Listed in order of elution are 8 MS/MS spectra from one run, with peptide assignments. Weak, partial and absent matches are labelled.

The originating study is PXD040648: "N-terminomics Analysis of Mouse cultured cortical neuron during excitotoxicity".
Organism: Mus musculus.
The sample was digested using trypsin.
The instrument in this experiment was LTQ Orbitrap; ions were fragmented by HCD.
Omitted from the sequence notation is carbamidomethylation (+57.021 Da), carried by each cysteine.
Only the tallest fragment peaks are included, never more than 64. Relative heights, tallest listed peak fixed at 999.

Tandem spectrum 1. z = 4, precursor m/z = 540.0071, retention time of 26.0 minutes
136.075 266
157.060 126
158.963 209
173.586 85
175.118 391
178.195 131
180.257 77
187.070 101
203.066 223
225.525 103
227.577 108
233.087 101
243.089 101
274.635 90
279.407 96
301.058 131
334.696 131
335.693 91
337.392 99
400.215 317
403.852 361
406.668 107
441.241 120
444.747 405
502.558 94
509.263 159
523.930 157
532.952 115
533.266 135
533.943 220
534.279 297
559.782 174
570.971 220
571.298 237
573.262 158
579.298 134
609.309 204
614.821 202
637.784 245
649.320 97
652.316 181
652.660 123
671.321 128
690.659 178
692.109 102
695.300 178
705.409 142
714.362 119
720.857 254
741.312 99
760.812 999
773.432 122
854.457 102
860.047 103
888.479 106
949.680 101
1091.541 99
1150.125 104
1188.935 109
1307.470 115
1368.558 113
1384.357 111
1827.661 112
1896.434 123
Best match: SDEDNK[Dimethyl]PDAGPDAAGK[Dimethyl]ESAAR
Confidence: good, 85%
Calculated mass: 2155.9982 Da; Observed mass: 2155.999 Da
Marked peaks:
136.075 266 ?
157.060 126 ?
158.963 209 ?
173.586 85 ?
175.118 391 y1
178.195 131 ?
180.257 77 ?
187.070 101 ?
203.066 223 b2
225.525 103 ?
227.577 108 ?
233.087 101 ?
243.089 101 ?
274.635 90 ?
279.407 96 ?
301.058 131 ?
334.696 131 ?
335.693 91 ?
337.392 99 ?
400.215 317 ?
403.852 361 ?
406.668 107 ?
441.241 120 ?
444.747 405 y9++
502.558 94 ?
509.263 159 ?
523.930 157 ?
532.952 115 y16+++
533.266 135 y5
533.943 220 ?
534.279 297 ?
559.782 174 ?
570.971 220 y17+++
571.298 237 ?
573.262 158 ?
579.298 134 y12++
609.309 204 y18+++
614.821 202 y13++
637.784 245 ?
649.320 97 ?
652.316 181 y19+++
652.660 123 ?
671.321 128 ?
690.659 178 y20+++
692.109 102 ?
695.300 178 ?
705.409 142 ?
714.362 119 ?
720.857 254 y15++
741.312 99 ?
760.812 999 ?
773.432 122 ?
854.457 102 ?
860.047 103 ?
888.479 106 y9
949.680 101 ?
1091.541 99 ?
1150.125 104 ?
1188.935 109 ?
1307.470 115 ?
1368.558 113 ?
1384.357 111 ?
1827.661 112 ?
1896.434 123 ?

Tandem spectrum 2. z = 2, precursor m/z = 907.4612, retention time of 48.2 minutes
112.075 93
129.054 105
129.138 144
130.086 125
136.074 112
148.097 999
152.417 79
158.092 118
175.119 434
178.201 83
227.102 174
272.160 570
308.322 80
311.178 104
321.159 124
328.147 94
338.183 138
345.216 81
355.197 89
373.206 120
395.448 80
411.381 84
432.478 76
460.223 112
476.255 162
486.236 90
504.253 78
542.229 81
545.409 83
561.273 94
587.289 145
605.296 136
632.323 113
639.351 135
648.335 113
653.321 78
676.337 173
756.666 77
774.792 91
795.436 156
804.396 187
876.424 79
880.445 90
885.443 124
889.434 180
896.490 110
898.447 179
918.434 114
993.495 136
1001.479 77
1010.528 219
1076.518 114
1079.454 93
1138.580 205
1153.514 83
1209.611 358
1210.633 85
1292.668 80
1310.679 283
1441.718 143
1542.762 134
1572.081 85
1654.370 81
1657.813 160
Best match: K[Dimethyl]DTMTAQNTGVSTLYR
Confidence: fair, 70%
Could also be: [Dimethyl]-KDTMTAQNTGVSTLYR - speculative, 20%
The fragments leave the site open.
Observed mass: 1812.908 Da
Marked peaks for the first candidate:
112.075 93 ?
129.054 105 ?
129.138 144 a1
130.086 125 ?
136.074 112 imm(Y)
148.097 999 ?
152.417 79 ?
158.092 118 y1-NH3
175.119 434 y1
178.201 83 ?
227.102 174 ?
272.160 570 b2
308.322 80 ?
311.178 104 ?
321.159 124 y2-NH3
328.147 94 ?
338.183 138 y2
345.216 81 a3
355.197 89 b3-H2O
373.206 120 b3
395.448 80 ?
411.381 84 ?
432.478 76 ?
460.223 112 ?
476.255 162 a4
486.236 90 b4-H2O
504.253 78 b4
542.229 81 ?
545.409 83 ?
561.273 94 y10-NH3++
587.289 145 b5-H2O
605.296 136 b5
632.323 113 ?
639.351 135 y5
648.335 113 ?
653.321 78 ?
676.337 173 b6
756.666 77 ?
774.792 91 ?
795.436 156 y7
804.396 187 b7
876.424 79 ?
880.445 90 ?
885.443 124 ?
889.434 180 ?
896.490 110 y8
898.447 179 precursor-H2O++
918.434 114 b8
993.495 136 y9-NH3
1001.479 77 b9-H2O
1010.528 219 y9
1076.518 114 b10
1079.454 93 ?
1138.580 205 y10
1153.514 83 ?
1209.611 358 y11
1210.633 85 ?
1292.668 80 y12-H2O
1310.679 283 y12
1441.718 143 y13
1542.762 134 y14
1572.081 85 ?
1654.370 81 ?
1657.813 160 y15

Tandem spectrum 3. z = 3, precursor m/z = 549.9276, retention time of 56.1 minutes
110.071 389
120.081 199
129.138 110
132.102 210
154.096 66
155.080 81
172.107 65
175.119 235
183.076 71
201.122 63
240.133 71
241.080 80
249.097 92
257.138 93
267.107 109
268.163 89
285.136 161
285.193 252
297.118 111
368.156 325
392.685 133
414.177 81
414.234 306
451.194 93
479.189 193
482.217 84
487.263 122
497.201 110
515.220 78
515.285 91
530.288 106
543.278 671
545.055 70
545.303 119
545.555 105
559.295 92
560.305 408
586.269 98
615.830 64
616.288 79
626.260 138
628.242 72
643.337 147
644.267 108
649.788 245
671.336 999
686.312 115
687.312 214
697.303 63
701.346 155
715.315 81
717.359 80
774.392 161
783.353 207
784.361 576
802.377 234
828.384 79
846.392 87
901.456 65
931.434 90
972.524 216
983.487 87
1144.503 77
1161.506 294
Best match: K[Dimethyl]QEEQMETEHFAL
Confidence: good, 85%
Calculated mass: 1646.7610 Da; Observed mass: 1646.761 Da
Marked peaks:
110.071 389 imm(H)
120.081 199 imm(F)
129.138 110 a1
132.102 210 y1
154.096 66 ?
155.080 81 ?
172.107 65 ?
175.119 235 ?
183.076 71 ?
201.122 63 ?
240.133 71 ?
241.080 80 ?
249.097 92 EH-H2O internal
257.138 93 HF-CO internal
267.107 109 EH internal
268.163 89 b2-NH3
285.136 161 HF internal
285.193 252 b2
297.118 111 ?
368.156 325 TEH internal
392.685 133 b6-H2O++
414.177 81 EHF internal
414.234 306 b3
451.194 93 ?
479.189 193 ?
482.217 84 ?
487.263 122 y4
497.201 110 ETEH internal
515.220 78 ?
515.285 91 a4
530.288 106 ?
543.278 671 b4
545.055 70 ?
545.303 119 ?
545.555 105 ?
559.295 92 ?
560.305 408 ?
586.269 98 ?
615.830 64 ?
616.288 79 ?
626.260 138 ?
628.242 72 ?
643.337 147 a5
644.267 108 ?
649.788 245 b10++
671.336 999 b5
686.312 115 ?
687.312 214 ?
697.303 63 ?
701.346 155 ?
715.315 81 ?
717.359 80 y6
774.392 161 ?
783.353 207 ?
784.361 576 b6-H2O
802.377 234 b6
828.384 79 y7-H2O
846.392 87 y7
901.456 65 ?
931.434 90 ?
972.524 216 ?
983.487 87 ?
1144.503 77 ?
1161.506 294 b9

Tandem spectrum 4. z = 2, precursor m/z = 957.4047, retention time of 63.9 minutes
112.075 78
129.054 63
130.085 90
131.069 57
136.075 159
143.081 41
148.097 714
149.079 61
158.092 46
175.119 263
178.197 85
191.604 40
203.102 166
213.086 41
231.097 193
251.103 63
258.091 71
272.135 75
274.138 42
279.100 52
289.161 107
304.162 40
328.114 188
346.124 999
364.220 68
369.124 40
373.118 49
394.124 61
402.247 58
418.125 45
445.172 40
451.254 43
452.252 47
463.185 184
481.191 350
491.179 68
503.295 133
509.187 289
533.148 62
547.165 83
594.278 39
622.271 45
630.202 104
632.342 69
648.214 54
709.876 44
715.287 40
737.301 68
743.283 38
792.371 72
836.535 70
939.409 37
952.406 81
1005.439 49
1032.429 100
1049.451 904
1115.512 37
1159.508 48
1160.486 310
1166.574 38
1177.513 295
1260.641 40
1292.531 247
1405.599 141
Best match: no reliable match
Observed mass: 1912.795 Da

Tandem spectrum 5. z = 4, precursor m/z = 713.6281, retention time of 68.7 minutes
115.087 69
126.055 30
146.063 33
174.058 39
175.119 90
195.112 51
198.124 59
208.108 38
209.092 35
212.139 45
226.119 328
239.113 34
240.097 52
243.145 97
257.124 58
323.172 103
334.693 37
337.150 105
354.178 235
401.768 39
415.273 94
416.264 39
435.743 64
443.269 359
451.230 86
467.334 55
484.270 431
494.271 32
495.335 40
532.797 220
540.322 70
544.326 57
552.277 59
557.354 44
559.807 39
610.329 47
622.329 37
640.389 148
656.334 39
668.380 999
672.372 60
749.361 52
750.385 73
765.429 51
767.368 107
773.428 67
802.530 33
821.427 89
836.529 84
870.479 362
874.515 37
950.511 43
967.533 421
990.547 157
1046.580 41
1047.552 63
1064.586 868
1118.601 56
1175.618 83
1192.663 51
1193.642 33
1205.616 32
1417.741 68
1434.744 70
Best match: MLK[Butyryl]PQPPQQTSQPQQPPPTQQAVAR
Confidence: speculative, 25%
Observed mass: 2850.483 Da
Marked peaks:
115.087 69 ?
126.055 30 ?
146.063 33 ?
174.058 39 ?
175.119 90 y1
195.112 51 PP internal
198.124 59 PQ-CO internal
208.108 38 ?
209.092 35 ?
212.139 45 ?
226.119 328 PQ internal
239.113 34 ?
240.097 52 ?
243.145 97 ?
257.124 58 QQ internal
323.172 103 PQP internal
334.693 37 b5++
337.150 105 ?
354.178 235 PQQ internal
401.768 39 ?
415.273 94 a3
416.264 39 y4
435.743 64 y8++
443.269 359 b3
451.230 86 QPPQ internal
467.334 55 ?
484.270 431 y9++
494.271 32 ?
495.335 40 ?
532.797 220 y10++
540.322 70 b4
544.326 57 y5
552.277 59 PPQQT internal
557.354 44 ?
559.807 39 b9++
610.329 47 b10++
622.329 37 ?
640.389 148 a5
656.334 39 ?
668.380 999 b5
672.372 60 y6
749.361 52 ?
750.385 73 ?
765.429 51 b6
767.368 107 ?
773.428 67 y7
802.530 33 ?
821.427 89 b14-H2O++
836.529 84 ?
870.479 362 y8
874.515 37 ?
950.511 43 y9-NH3
967.533 421 y9
990.547 157 b8
1046.580 41 y10-H2O
1047.552 63 y10-NH3
1064.586 868 y10
1118.601 56 b9
1175.618 83 y11-NH3
1192.663 51 ?
1193.642 33 ?
1205.616 32 ?
1417.741 68 y13
1434.744 70 b12

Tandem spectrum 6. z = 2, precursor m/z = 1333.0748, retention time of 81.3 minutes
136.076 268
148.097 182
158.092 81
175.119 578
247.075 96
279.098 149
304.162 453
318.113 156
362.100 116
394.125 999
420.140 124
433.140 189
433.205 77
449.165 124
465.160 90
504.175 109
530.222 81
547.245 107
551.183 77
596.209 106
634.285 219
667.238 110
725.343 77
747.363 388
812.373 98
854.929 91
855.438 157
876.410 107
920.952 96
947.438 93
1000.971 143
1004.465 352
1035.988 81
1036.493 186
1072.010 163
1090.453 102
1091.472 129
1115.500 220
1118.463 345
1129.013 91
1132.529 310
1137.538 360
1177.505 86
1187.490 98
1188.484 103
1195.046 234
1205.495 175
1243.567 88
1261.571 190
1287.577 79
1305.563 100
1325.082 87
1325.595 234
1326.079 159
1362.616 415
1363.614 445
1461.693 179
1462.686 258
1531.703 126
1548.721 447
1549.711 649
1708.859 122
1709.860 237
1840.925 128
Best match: YDDMATCM[Oxidation]KAVTEQGAELSNEER via the M+1 peak
Confidence: good, 85%
Calculated mass: 2663.1149 Da; Observed mass: 2664.135 Da (M+1 peak)
Marked peaks:
136.076 268 imm(Y)
148.097 182 ?
158.092 81 y1-NH3
175.119 578 y1
247.075 96 DM internal
279.098 149 b2
304.162 453 y2
318.113 156 DMA internal
362.100 116 DDM internal
394.125 999 b3
420.140 124 ?
433.140 189 DDMA internal
433.205 77 y3
449.165 124 ?
465.160 90 ?
504.175 109 ?
530.222 81 y4-NH3
547.245 107 y4
551.183 77 ?
596.209 106 b5
634.285 219 y5
667.238 110 ?
725.343 77 ?
747.363 388 y6
812.373 98 ?
854.929 91 ?
855.438 157 ?
876.410 107 y7
920.952 96 ?
947.438 93 y8
1000.971 143 ?
1004.465 352 y9
1035.988 81 ?
1036.493 186 ?
1072.010 163 ?
1090.453 102 ?
1091.472 129 ?
1115.500 220 y10-NH3
1118.463 345 ?
1129.013 91 ?
1132.529 310 y10
1137.538 360 ?
1177.505 86 ?
1187.490 98 ?
1188.484 103 ?
1195.046 234 ?
1205.495 175 ?
1243.567 88 y11-H2O
1261.571 190 y11
1287.577 79 ?
1305.563 100 ?
1325.082 87 ?
1325.595 234 ?
1326.079 159 ?
1362.616 415 y12
1363.614 445 y12 13C
1461.693 179 y13
1462.686 258 y13 13C
1531.703 126 ?
1548.721 447 ?
1549.711 649 ?
1708.859 122 ?
1709.860 237 ?
1840.925 128 ?

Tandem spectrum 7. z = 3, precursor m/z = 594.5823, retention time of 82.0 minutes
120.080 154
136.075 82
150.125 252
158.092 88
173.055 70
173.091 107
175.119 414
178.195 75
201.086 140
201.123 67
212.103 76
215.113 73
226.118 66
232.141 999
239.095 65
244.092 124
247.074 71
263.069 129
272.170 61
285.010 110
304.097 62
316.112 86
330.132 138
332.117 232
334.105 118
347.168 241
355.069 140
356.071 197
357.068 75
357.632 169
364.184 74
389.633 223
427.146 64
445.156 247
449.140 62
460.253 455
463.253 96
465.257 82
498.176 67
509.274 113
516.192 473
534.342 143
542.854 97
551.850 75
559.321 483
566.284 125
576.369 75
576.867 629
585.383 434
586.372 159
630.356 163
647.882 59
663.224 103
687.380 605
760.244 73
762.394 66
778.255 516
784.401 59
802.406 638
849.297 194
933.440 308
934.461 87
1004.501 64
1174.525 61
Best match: no reliable match
Observed mass: 1780.725 Da

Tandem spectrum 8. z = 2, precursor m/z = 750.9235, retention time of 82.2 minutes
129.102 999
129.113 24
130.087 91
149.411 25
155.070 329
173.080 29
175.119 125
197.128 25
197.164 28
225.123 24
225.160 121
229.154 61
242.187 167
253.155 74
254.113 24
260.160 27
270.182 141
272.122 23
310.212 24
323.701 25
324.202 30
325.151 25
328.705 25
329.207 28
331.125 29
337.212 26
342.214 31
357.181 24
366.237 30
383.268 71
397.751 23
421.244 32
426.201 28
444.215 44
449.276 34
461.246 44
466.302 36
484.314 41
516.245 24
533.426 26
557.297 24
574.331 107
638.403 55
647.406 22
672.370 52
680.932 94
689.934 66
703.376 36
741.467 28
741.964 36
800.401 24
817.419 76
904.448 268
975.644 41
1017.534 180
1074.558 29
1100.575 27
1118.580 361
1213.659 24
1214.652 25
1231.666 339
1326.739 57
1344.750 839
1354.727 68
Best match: [Dimethyl]-QLLTLSNELSQAR
Confidence: good, 90%
Calculated mass: 1499.8308 Da; Observed mass: 1499.832 Da
Marked peaks:
129.102 999 a1
129.113 24 imm(R)
130.087 91 ?
149.411 25 ?
155.070 329 ?
173.080 29 ?
175.119 125 y1
197.128 25 ?
197.164 28 ?
225.123 24 ?
225.160 121 ?
229.154 61 ?
242.187 167 a2
253.155 74 b2-NH3
254.113 24 ?
260.160 27 ?
270.182 141 b2
272.122 23 ?
310.212 24 ?
323.701 25 ?
324.202 30 ?
325.151 25 ?
328.705 25 ?
329.207 28 ?
331.125 29 SNE internal
337.212 26 ?
342.214 31 ?
357.181 24 ?
366.237 30 b3-NH3
383.268 71 b3
397.751 23 ?
421.244 32 ?
426.201 28 ?
444.215 44 ?
449.276 34 ?
461.246 44 y4
466.302 36 b4-H2O
484.314 41 b4
516.245 24 ?
533.426 26 ?
557.297 24 ?
574.331 107 y5
638.403 55 ?
647.406 22 ?
672.370 52 ?
680.932 94 ?
689.934 66 ?
703.376 36 y6
741.467 28 ?
741.964 36 ?
800.401 24 ?
817.419 76 y7
904.448 268 y8
975.644 41 ?
1017.534 180 y9
1074.558 29 ?
1100.575 27 y10-H2O
1118.580 361 y10
1213.659 24 y11-H2O
1214.652 25 y11-H2O 13C
1231.666 339 y11
1326.739 57 b12
1344.750 839 y12
1354.727 68 ?